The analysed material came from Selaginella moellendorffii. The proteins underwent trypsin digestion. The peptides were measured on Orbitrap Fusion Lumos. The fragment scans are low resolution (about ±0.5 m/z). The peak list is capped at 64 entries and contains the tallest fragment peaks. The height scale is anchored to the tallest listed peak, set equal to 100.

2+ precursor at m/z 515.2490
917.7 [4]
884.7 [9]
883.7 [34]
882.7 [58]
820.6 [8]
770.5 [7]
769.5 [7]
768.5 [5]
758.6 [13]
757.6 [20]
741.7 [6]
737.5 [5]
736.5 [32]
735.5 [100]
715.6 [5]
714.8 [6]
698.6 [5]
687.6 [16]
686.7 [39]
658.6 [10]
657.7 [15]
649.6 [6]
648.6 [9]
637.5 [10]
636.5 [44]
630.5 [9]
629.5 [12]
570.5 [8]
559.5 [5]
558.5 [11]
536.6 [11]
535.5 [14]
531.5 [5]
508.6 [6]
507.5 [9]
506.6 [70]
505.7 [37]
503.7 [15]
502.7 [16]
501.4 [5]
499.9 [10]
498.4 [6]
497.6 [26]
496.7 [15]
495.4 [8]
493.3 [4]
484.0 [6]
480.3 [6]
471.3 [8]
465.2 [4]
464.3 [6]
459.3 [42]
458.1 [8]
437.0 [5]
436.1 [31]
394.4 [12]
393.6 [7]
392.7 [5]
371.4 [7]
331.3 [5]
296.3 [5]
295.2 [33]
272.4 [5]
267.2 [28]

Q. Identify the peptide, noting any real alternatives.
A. FFVTASDDK (confidence 99%)

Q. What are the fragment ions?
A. 267.2 -> a2 | 295.2 -> b2 | 394.4 -> b3 | 464.3 -> y4 | 495.4 -> b4 | 506.6 -> parent-H2O(2+) | 535.5 -> y5 | 636.5 -> y6 | 637.5 -> y6 13C | 735.5 -> y7 | 736.5 -> y7 13C | 768.5 -> b7 | 882.7 -> y8

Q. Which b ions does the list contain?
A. b2, b3, b4 and b7.

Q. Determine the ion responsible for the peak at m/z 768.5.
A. m/z 768.5 = b7; the first 7 residues (FFVTASD), charge 1+.

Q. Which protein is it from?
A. Pre-mRNA-processing factor 19 (PUB59-2, D8R7B2), residues 320 to 328 (shared; other genes: 1).

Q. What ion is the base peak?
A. You are looking at y7 at m/z 735.5, which corresponds to the last 7 residues (VTASDDK), charge 1+.